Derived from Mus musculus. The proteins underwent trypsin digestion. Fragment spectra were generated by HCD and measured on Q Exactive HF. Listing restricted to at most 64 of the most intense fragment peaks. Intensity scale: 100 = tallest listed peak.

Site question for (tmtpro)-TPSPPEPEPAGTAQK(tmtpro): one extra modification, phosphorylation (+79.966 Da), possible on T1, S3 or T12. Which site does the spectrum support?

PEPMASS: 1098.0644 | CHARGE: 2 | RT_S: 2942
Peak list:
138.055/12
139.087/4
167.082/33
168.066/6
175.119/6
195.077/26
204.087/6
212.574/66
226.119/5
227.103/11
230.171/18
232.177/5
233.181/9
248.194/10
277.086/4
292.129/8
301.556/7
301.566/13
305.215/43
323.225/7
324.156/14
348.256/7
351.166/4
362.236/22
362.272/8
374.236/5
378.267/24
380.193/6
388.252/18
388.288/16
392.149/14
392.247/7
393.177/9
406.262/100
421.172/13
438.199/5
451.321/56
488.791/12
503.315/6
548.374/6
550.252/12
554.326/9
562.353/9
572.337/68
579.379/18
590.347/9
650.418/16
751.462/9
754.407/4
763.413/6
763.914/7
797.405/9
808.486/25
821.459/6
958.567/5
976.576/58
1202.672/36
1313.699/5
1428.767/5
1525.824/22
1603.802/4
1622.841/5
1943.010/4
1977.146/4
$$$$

Modified at S3: (tmtpro)-TPS(ph)PPEPEPAGTAQK(tmtpro). S3, not T1, is consistent with b1 at 406.262 and b2 at 503.315. The ions y5 at 808.486, y7 at 976.576 and y9 at 1202.672 fit S3 and not T12.

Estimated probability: 0.99
Annotated peaks: int PAG (226.119) | int PE (227.103) | cleaved tag (305.215) | int PPE (324.156) | a1 (378.267) | b1 (406.262) | y1 (451.321) | y7^2 (488.791) | b2 (503.315) | int PPEPE (550.252) | y2-17 (562.353) | b3-98 (572.337) | y2 (579.379) | y3 (650.418) | y4 (751.462) | y12-18^2 (754.407) | y12^2 (763.413) | y12^2 isotope (763.914) | y5 (808.486) | y7-18 (958.567) | y7 (976.576) | y9 (1202.672) | y10-18 (1313.699) | y11 (1428.767) | y12 (1525.824)